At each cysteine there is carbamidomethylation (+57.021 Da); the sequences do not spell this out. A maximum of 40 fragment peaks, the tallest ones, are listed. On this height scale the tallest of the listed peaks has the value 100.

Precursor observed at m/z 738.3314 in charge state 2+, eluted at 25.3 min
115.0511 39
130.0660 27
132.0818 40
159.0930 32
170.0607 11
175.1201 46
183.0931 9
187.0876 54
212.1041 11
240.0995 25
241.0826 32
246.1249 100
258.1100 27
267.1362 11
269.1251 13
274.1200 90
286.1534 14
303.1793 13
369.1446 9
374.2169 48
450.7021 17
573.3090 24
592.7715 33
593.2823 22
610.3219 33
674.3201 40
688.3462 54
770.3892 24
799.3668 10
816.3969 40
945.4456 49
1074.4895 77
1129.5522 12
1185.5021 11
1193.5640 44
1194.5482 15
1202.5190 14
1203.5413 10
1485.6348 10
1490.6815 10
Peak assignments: y1 175.1201; y2 303.1793; y3 374.2169; y5 573.3090; y6 688.3462; y7 816.3969; y8 945.4456; y9 1074.4895; b2 274.1200; y2-NH3 286.1534; y7-NH3 799.3668; y10-H2O 2+ 592.7715; a2 246.1249; internal-QE-H2O 240.0995; internal-QE 258.1100; Imm-W 159.0930
Top candidate: SWQEEQS[Formyl]AQAQR, strong, 90%
Modified residues: formylation on S7
Molecular formula: C60H90N20O24
Monoisotopic mass: 1474.6437 Da
Precursor error: +3.1 ppm
Share of listed intensity explained: 57%
Bond coverage: 9 of 11
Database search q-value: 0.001
Protein's organism: Homo sapiens

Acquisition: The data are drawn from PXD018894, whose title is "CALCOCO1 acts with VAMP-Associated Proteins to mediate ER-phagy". Organism(s): Homo sapiens. Sample details: strain: Flp-In T-REx HEK293; material: cell lysate; genotype: stable expression of EGFP-CALCOCO1; treatment: bait: EGFP-CALCOCO1; extract: GFP immunoprecipitate. Digestion protease: trypsin. Instrument: Q Exactive, HCD.